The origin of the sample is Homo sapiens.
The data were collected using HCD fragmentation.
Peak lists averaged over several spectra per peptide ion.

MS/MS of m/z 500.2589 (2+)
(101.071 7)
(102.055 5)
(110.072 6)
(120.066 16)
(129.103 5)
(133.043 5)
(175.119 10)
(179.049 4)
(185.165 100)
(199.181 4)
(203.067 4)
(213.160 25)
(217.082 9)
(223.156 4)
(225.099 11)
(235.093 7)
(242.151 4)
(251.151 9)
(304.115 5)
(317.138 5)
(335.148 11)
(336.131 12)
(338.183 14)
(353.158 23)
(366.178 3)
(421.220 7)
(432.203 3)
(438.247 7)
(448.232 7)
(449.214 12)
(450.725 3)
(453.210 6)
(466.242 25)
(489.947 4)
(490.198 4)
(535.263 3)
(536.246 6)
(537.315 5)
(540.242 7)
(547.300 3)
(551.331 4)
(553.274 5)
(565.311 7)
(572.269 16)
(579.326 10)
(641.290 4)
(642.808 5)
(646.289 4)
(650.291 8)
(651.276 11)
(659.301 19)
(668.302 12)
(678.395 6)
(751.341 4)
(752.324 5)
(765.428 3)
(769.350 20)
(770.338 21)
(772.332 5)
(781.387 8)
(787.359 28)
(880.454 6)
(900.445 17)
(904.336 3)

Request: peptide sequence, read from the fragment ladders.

At charge 2+, a precursor m/z of 500.2589 gives a neutral mass of 998.503 Da.

y ladder as read from the C-terminus, with water plus a proton (19.018) as the base:
y1 120.066: +101.048 = T
y2 235.093: +115.027 = D
y 572.269: +337.176 = a gap of unknown composition
y 659.301: +87.032 = S
y 787.359: +128.058 = Q
y 900.445: +113.086 = L/I
End of the y ladder to MH+: 99.07 = V

b ladder as read from the N-terminus, with a proton (1.007) as the base:
b2 213.160: +212.153 = tentatively L/I + V, order unknown
b 565.311: +352.151 = a gap of unknown composition
b 678.395: +113.084 = L/I
b 765.428: +87.033 = S
b 880.454: +115.026 = D
Subtract the last b ion from the whole peptide (MH+, less water): 101.05 = T

From b 565.311, y 572.269 and the neutral mass: 137.06 = H

We match the spectrum to VLQSHISDT, calculated mass 998.503 Da. Caveat: nothing in these steps tells L from I.

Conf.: 99%
Annotation: 101.071: Q immonium, 102.055: y1-18, 110.072: H immonium, 120.066: y1, 185.165: a2, 203.067: int. SD, 213.160: b2, 217.082: y2-18, 223.156: int. HI-28, 225.099: int. SH, 235.093: y2, 242.151: int. LQ, 251.151: int. HI, 304.115: y3-18, 335.148: int. QSH-18, 338.183: int. SHI, 353.158: int. QSH, 450.725: y8^2, 453.210: int. HISD, 466.242: int. LQSH, 537.315: a5, 547.300: b5-18, 565.311: b5, 572.269: y5, 641.290: y6-18, 659.301: y6, 678.395: b6, 765.428: b7, 769.350: y7-18, 770.338: y7-17, 787.359: y7, 880.454: b8, 900.445: y8